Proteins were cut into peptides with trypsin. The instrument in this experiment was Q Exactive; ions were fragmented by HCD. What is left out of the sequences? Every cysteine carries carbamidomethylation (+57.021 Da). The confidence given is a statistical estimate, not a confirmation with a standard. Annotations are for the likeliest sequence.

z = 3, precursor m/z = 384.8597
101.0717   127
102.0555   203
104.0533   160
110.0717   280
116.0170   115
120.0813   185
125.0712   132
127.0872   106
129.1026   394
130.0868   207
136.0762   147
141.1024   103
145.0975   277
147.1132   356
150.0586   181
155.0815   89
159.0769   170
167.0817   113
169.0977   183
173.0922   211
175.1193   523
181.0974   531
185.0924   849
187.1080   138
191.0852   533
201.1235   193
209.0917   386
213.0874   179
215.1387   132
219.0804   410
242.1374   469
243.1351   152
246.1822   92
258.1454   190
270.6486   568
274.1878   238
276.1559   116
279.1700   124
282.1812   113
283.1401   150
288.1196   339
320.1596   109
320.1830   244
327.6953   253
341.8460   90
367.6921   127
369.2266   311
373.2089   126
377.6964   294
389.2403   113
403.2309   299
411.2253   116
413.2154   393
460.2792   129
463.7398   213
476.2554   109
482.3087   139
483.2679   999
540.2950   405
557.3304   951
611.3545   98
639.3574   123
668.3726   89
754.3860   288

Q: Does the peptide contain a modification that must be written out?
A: Nope.

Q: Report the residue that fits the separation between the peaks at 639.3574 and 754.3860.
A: The distance between the peaks is 115.0286, which fits the residue mass of aspartate (D), 115.0269.

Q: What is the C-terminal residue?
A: Arginine, R.

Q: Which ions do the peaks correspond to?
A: 175.1193 -> y1, 274.1878 -> y2, 403.2309 -> y3, 540.2950 -> y4, 270.6486 -> y4²⁺, 639.3574 -> y5, 320.1830 -> y5²⁺, 754.3860 -> y6, 377.6964 -> y6²⁺, 413.2154 -> y7²⁺, 463.7398 -> y8²⁺, 341.8460 -> y9³⁺, 209.0917 -> b2-H2O, 102.0555 -> a1, 288.1196 -> int TAD, 110.0717 -> Imm-H

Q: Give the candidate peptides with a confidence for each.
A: EPTADVHEVR 0.99